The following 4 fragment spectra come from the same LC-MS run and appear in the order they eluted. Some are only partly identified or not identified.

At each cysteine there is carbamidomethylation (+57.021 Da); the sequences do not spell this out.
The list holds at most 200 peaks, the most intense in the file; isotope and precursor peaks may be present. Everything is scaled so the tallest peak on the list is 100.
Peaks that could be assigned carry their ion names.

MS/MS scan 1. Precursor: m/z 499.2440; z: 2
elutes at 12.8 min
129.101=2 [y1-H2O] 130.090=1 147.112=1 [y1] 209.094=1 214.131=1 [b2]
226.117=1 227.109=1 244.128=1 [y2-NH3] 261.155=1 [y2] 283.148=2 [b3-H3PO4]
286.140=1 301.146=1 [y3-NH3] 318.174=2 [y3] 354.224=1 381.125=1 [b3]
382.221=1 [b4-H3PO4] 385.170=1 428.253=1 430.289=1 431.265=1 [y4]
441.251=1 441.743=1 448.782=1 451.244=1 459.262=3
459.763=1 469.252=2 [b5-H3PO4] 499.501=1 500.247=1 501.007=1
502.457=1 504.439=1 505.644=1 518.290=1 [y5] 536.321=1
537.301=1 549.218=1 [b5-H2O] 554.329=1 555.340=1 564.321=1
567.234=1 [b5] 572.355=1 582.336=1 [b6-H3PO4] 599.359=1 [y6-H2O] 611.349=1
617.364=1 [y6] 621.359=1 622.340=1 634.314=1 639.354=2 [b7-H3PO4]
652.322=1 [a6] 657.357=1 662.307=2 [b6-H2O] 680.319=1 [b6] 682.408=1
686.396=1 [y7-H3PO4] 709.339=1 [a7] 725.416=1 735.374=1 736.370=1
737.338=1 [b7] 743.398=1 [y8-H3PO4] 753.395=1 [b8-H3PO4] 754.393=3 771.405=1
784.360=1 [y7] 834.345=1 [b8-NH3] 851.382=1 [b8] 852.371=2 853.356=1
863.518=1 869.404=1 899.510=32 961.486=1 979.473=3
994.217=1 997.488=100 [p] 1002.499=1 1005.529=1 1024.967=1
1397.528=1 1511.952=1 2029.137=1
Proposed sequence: RGS[Phospho]VSLGNK
P(correct): 90%
Elemental formula: C37H69N14O16P
Monoisotopic mass: 996.4754 Da
Share of listed intensity explained: 66%
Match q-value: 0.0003
Observed mass: 996.473 Da

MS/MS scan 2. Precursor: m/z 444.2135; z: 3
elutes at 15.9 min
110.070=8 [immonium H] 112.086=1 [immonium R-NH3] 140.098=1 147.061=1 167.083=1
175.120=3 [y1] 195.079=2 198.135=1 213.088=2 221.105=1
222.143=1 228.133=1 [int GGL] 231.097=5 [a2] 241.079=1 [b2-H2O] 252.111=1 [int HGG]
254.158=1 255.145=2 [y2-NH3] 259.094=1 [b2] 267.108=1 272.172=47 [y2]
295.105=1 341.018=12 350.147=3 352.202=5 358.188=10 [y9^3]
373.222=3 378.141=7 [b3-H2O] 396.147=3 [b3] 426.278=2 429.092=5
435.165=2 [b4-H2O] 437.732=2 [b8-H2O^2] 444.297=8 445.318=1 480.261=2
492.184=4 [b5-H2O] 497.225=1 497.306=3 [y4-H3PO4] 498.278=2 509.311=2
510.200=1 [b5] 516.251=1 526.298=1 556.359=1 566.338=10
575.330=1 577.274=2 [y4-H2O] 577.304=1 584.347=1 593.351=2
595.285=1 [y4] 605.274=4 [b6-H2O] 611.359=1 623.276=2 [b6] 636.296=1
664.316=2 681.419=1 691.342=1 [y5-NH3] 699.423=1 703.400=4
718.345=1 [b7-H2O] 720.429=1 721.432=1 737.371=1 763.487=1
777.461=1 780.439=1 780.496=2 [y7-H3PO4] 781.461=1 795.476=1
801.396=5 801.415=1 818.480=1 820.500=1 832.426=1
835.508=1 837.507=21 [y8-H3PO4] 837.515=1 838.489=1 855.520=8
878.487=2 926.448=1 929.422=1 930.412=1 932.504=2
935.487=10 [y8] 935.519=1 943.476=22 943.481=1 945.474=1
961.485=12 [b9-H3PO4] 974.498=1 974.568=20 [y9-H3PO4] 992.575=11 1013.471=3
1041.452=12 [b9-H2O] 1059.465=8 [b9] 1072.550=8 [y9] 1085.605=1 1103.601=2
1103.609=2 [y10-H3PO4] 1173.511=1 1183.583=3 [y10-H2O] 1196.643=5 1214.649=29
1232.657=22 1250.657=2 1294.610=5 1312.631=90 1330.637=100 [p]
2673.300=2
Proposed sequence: EEHGGLIRS[Phospho]PR
P(correct): 99%
Elemental formula: C52H88N19O20P
Monoisotopic mass: 1329.6191 Da
Share of listed intensity explained: 50%
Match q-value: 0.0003
Observed mass: 1329.619 Da

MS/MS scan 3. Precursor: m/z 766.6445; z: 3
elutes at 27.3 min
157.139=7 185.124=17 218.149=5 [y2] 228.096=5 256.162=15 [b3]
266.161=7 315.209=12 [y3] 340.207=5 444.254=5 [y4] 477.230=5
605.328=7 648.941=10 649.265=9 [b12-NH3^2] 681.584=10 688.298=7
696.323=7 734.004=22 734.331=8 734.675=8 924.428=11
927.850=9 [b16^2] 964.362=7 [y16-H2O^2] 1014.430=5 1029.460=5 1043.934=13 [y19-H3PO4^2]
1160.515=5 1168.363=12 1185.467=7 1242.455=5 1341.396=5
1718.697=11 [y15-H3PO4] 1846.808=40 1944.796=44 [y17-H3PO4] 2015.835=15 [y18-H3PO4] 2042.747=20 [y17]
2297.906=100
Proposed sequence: IAAPELHKGDS[Phospho]DS[Phospho]EEDEPAK
P(correct): 90%
Elemental formula: C89H142N24O43P2
Monoisotopic mass: 2296.9138 Da
Share of listed intensity explained: 34%
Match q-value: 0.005
Observed mass: 2296.912 Da

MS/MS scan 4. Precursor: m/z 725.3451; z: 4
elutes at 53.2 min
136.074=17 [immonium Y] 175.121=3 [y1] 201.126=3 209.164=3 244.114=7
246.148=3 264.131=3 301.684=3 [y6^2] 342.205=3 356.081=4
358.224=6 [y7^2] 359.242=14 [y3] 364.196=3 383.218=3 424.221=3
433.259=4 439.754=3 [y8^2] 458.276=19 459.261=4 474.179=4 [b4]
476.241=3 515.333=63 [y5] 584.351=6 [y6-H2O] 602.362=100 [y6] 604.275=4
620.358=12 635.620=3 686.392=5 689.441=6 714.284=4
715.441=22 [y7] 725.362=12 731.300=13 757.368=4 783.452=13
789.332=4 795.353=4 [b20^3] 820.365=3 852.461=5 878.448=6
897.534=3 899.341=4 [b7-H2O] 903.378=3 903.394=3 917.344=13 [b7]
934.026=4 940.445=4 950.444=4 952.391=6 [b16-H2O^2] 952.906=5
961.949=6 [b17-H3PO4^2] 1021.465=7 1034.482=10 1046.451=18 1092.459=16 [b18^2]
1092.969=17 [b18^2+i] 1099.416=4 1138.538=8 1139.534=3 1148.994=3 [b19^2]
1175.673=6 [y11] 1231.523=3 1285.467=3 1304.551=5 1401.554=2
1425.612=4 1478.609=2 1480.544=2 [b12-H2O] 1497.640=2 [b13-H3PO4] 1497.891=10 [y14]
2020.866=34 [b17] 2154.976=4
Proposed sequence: DKDDQEWESTS[Phospho]PPKPTVYISGVIAR
P(correct): 65%
Alternatives: DKDDQEWES[Phospho]TSPPKPTVYISGVIAR, probability 15%; DKDDQEWEST[Phospho]SPPKPTVYISGVIAR, probability 5%
The peaks do not settle the modification site.
Observed mass: 2897.351 Da

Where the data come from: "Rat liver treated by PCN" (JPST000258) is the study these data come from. Source species: Rattus rattus. Recorded for this sample: material: liver. Protein cleavage by trypsin. The experiment used TripleTOF 5600 as its mass spectrometer.